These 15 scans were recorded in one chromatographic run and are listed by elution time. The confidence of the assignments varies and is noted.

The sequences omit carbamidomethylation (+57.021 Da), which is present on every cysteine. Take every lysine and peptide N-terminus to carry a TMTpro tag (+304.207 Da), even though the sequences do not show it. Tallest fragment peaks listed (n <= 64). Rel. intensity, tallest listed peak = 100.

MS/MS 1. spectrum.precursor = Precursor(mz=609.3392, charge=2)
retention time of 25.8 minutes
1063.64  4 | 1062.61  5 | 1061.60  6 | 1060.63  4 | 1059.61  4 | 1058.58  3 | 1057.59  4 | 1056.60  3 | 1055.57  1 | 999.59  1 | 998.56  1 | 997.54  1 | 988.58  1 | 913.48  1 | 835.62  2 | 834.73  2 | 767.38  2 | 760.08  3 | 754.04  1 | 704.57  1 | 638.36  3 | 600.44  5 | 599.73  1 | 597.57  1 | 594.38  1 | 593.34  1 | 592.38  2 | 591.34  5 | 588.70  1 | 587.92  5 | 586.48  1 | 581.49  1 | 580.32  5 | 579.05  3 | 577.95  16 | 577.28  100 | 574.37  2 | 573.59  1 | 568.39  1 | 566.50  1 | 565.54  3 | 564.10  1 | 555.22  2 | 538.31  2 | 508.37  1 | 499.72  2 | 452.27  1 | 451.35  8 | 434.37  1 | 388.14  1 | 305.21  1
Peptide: unidentified
Neutral mass: 1216.664 Da

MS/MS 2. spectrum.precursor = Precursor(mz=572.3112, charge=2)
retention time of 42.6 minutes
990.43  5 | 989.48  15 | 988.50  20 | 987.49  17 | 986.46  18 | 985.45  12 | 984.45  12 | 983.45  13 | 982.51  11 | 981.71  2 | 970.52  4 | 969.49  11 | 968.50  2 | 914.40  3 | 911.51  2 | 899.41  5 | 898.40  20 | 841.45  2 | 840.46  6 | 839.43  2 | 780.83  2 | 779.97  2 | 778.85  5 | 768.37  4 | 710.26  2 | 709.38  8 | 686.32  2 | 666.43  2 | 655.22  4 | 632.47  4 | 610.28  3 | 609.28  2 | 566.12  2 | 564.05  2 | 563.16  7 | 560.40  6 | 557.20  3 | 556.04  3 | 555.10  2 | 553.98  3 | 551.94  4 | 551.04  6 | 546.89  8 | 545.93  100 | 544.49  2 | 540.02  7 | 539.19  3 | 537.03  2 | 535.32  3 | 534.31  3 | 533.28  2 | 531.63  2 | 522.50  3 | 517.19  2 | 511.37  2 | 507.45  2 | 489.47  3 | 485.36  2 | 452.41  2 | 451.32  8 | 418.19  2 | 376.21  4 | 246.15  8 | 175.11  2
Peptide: ALGYMER (fair)
Neutral mass: 1142.608 Da
Assignments: 969.49 [b_6] | 709.38 [b_4] | 840.46 [b_5] | 655.22 [y_5] | 768.37 [y_6] | 970.52 [b_6 iso1] | 376.21 [b_1] | 175.11 [y_1] | 418.19 [y_3-NH3] | 710.26 [b_4 iso1] | 841.45 [b_5 iso1]

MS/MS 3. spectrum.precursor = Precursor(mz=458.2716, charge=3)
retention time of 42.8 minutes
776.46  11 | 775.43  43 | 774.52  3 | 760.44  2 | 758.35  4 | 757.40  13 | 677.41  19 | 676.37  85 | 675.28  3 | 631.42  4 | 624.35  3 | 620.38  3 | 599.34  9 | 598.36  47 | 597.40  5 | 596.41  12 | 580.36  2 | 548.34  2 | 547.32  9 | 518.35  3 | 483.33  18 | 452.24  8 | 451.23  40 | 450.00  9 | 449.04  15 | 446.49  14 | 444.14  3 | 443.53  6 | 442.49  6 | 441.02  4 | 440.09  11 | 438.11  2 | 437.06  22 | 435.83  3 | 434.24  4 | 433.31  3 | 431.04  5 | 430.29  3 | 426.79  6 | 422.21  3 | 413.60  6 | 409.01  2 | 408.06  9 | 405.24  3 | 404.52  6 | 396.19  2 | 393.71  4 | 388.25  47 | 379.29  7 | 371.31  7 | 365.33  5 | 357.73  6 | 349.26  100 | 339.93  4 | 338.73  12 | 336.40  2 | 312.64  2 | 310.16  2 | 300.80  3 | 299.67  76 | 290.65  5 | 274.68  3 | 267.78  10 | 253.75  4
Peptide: unidentified
Neutral mass: 1371.793 Da

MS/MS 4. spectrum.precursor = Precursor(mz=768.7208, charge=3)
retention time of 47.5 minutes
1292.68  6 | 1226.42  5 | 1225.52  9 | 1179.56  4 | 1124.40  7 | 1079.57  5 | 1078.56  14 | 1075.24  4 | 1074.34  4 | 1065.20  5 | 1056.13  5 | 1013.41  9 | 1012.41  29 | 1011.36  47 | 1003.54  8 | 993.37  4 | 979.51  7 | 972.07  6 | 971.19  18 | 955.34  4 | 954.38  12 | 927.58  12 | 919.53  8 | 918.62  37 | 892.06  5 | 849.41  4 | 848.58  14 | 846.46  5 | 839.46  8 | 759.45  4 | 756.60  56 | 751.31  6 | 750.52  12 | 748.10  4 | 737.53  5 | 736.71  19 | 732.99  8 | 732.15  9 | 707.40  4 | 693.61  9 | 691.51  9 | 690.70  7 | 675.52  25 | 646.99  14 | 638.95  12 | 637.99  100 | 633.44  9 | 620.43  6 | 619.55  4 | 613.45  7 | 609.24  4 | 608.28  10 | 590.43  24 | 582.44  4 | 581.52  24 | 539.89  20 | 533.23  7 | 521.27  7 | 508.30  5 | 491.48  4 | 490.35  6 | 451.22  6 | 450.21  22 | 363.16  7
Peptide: none found
Neutral mass: 2303.141 Da

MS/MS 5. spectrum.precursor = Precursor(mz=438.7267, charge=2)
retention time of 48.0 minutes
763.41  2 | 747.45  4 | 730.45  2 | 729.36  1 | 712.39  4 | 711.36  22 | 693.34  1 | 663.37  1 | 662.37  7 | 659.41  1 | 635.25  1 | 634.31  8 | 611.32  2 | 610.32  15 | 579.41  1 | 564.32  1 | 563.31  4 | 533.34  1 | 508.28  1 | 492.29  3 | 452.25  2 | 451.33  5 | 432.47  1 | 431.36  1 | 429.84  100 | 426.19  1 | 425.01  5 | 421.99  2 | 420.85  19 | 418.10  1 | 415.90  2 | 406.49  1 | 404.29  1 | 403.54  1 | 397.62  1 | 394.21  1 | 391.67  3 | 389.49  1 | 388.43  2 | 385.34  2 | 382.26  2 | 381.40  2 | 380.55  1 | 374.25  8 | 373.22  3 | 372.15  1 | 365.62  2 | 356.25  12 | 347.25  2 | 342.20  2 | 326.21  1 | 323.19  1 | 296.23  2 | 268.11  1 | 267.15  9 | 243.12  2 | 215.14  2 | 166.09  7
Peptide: no confident match
Neutral mass: 875.439 Da

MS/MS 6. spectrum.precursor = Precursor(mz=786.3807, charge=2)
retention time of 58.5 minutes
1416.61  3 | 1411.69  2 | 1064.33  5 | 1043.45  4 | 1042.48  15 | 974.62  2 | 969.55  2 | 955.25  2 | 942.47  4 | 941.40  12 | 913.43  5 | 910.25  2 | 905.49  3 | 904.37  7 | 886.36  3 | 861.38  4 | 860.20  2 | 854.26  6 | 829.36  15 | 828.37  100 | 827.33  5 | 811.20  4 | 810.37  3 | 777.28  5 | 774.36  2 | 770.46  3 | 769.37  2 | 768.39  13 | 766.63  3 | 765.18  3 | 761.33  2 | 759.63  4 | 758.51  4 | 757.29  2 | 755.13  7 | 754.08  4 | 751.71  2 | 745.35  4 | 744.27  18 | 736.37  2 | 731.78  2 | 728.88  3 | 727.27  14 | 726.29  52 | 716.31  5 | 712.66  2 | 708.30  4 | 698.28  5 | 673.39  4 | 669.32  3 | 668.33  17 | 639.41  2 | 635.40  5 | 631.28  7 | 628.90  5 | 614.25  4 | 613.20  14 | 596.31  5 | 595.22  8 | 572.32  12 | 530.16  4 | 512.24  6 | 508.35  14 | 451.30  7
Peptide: unassigned
Neutral mass: 1570.747 Da

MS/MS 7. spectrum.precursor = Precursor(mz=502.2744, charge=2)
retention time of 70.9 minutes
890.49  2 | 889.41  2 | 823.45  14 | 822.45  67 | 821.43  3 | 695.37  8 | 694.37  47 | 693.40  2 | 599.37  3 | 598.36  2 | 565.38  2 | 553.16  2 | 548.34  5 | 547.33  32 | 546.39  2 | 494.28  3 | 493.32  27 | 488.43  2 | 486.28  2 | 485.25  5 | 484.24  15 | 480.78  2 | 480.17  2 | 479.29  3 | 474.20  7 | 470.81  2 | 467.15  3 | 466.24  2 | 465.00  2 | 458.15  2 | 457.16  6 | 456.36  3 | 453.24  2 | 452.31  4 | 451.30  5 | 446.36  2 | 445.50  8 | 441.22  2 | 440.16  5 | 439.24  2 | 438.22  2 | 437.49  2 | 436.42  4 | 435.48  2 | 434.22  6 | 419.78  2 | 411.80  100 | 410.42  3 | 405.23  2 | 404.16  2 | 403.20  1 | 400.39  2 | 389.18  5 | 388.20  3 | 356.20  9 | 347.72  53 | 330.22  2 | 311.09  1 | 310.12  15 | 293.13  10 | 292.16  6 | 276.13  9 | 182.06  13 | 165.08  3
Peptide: unassigned
Neutral mass: 1002.534 Da

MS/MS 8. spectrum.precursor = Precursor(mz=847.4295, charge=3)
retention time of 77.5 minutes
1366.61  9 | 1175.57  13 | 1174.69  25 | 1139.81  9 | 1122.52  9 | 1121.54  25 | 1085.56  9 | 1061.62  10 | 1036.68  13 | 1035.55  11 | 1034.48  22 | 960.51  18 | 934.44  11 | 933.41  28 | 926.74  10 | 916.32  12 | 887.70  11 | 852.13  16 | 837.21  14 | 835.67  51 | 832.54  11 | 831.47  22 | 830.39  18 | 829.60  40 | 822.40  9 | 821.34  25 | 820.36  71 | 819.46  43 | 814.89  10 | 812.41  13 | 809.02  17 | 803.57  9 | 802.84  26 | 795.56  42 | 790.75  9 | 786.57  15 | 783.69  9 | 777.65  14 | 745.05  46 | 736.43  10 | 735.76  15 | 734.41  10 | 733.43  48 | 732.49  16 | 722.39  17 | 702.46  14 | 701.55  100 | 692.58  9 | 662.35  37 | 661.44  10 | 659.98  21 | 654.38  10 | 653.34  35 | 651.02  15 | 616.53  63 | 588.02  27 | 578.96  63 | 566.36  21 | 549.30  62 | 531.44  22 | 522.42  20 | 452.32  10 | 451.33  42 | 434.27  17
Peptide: unknown
Neutral mass: 2539.267 Da

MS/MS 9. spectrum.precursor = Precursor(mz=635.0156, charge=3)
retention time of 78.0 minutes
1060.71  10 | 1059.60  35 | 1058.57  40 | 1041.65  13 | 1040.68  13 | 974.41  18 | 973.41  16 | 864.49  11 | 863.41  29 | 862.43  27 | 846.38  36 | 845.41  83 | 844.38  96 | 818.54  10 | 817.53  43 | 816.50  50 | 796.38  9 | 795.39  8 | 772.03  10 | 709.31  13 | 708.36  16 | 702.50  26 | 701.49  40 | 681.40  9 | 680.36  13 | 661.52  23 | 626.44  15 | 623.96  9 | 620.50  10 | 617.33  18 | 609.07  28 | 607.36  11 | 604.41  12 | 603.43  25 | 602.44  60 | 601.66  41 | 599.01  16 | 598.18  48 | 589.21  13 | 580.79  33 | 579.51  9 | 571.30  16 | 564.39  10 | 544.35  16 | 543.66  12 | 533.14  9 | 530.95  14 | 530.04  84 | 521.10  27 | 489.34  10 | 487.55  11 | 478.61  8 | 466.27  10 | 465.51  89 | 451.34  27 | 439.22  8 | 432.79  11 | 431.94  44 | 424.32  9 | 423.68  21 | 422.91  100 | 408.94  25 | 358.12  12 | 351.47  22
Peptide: no confident match
Neutral mass: 1902.025 Da

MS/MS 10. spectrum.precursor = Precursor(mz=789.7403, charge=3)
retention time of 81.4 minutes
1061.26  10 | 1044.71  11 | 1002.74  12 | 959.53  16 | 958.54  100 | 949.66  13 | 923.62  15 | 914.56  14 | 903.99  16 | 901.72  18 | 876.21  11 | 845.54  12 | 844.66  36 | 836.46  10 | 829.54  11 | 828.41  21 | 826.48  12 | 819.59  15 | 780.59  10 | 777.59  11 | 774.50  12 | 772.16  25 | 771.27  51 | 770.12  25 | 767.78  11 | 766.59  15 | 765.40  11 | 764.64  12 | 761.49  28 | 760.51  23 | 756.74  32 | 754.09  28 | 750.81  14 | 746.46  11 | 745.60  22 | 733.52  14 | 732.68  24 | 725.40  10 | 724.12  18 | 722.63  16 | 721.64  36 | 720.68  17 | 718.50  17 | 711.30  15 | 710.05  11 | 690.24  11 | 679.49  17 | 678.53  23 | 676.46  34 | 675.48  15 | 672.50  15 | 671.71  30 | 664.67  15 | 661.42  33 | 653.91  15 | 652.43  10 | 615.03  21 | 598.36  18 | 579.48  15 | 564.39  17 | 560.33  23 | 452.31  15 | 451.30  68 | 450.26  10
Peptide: no confident match
Neutral mass: 2366.199 Da

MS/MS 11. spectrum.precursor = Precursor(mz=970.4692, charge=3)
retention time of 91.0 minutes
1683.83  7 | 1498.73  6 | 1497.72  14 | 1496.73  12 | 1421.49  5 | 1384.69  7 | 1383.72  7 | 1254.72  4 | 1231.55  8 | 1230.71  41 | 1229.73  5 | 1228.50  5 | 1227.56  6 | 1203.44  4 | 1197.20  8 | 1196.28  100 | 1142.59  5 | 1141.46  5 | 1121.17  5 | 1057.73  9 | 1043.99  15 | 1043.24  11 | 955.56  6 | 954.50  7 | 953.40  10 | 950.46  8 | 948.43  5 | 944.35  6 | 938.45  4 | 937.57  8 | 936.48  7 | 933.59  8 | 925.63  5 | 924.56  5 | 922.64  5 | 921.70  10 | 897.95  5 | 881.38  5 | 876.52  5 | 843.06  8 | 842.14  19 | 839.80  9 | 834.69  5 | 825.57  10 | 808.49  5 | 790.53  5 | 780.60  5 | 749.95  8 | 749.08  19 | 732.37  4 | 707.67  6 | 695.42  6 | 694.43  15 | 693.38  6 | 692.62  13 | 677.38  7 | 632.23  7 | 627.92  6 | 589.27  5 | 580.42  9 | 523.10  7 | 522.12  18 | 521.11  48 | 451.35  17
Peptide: TSEGDSMELEIWCLEMNEK (firm)
Mass error: +2.3 ppm; Neutral mass: 2908.386 Da; Order taken from the database: T1-S6, M7-E8, L14-E15
Assignments: 749.08 [b_11^2+] | 842.14 [b_12^2+] | 451.35 [y_1] | 694.43 [y_3] | 692.62 [b_10^2+] | 1496.73 [b_11] | 1043.24 [b_15^2+] | 921.70 [b_13^2+] | 825.57 [y_4] | 580.42 [y_2] | 937.57 [y_5-NH3] | 1384.69 [b_10 iso1] | 677.38 [y_3-NH3] | 1383.72 [b_10] | 936.48 [y_5-H2O] | 627.92 [b_9^2+] | 695.42 [y_3 iso1] | 1227.56 [y_7] | 808.49 [y_4-NH3] | 1141.46 [b_8] | 1228.50 [y_7 iso1] | 881.38 [b_6] | 1254.72 [b_9] | 938.45 [y_5-NH3 iso1]

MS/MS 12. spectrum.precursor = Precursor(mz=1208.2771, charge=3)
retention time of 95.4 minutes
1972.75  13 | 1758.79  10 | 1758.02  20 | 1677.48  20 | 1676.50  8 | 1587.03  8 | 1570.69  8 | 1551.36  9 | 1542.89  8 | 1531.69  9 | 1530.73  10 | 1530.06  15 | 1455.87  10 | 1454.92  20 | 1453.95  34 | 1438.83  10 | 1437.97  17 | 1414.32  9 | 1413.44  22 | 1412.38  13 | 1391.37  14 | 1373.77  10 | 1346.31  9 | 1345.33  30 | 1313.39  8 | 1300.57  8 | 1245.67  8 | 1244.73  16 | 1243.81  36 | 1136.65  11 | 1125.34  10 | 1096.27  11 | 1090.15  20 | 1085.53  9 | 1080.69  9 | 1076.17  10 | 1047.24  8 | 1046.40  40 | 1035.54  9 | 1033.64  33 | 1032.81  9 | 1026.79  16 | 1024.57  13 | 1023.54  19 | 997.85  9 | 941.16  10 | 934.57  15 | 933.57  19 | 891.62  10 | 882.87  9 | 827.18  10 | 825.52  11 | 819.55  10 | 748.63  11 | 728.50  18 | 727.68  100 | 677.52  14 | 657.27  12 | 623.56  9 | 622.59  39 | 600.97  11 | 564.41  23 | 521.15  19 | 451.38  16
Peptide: none found
Neutral mass: 3621.809 Da

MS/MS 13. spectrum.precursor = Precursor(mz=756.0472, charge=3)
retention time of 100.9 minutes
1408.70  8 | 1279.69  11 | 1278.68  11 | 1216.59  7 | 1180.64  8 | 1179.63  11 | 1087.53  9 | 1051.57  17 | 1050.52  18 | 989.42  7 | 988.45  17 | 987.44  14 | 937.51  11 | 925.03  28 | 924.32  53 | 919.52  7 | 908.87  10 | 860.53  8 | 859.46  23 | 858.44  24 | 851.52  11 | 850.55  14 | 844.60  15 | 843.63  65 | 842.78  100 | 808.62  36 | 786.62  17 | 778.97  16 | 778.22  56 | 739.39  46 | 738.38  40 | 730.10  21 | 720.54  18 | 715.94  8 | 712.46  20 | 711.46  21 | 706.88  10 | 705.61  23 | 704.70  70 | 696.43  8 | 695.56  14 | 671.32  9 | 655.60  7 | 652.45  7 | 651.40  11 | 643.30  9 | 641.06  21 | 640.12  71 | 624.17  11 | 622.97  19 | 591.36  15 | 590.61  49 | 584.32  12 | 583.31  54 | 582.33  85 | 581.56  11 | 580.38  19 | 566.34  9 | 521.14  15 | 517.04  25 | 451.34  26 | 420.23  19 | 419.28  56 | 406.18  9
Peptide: no peptide assigned
Neutral mass: 2265.120 Da

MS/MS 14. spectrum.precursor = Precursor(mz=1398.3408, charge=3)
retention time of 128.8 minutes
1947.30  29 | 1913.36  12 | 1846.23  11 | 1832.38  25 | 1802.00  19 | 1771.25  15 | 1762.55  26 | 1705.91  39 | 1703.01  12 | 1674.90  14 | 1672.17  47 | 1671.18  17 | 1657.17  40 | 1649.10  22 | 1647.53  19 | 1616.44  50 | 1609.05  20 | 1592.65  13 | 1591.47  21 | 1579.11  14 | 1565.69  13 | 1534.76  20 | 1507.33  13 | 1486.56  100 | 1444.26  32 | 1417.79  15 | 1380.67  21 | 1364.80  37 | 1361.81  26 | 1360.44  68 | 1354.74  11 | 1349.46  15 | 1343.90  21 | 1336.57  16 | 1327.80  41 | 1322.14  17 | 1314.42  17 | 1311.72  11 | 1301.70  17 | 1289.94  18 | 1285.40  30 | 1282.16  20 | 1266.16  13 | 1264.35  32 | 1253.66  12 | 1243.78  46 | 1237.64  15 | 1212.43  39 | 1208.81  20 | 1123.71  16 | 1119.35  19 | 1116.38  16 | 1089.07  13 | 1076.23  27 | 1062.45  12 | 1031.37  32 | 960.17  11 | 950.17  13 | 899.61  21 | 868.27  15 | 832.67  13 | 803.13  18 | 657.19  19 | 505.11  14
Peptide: no confident match
Neutral mass: 4192.001 Da

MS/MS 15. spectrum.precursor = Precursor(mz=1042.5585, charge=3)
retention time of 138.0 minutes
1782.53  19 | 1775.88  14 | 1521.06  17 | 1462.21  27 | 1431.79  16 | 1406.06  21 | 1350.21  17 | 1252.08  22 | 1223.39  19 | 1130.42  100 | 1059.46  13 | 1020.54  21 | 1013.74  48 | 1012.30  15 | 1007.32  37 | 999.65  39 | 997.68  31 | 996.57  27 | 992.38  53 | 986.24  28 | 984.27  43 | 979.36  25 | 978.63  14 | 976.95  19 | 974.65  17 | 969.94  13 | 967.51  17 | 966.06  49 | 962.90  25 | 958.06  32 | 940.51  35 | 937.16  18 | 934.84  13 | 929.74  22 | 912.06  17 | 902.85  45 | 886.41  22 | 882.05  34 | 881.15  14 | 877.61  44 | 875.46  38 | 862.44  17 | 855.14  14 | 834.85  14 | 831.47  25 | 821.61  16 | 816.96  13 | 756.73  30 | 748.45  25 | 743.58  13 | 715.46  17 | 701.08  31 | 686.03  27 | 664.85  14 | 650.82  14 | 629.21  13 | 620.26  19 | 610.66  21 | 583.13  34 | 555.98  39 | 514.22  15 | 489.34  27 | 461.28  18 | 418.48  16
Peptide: none found
Neutral mass: 3124.654 Da

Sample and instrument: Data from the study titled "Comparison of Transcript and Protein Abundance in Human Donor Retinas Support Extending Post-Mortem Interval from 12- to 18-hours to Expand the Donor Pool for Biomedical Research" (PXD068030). This sample is of Homo sapiens origin. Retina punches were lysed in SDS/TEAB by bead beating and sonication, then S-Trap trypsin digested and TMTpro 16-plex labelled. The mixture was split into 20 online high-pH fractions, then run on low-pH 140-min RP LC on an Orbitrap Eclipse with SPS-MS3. Recorded for this sample: material: retina (macular punch inferior to fovea); mixed in multiplex: post-mortem interval 12 h and 18 h, 7 donors; fraction: high pH fraction 22% acetonitrile. The peptides result from digestion with trypsin. Instrument = Orbitrap Eclipse; fragmentation = CID. The fragment scans are low resolution (about ±0.5 m/z).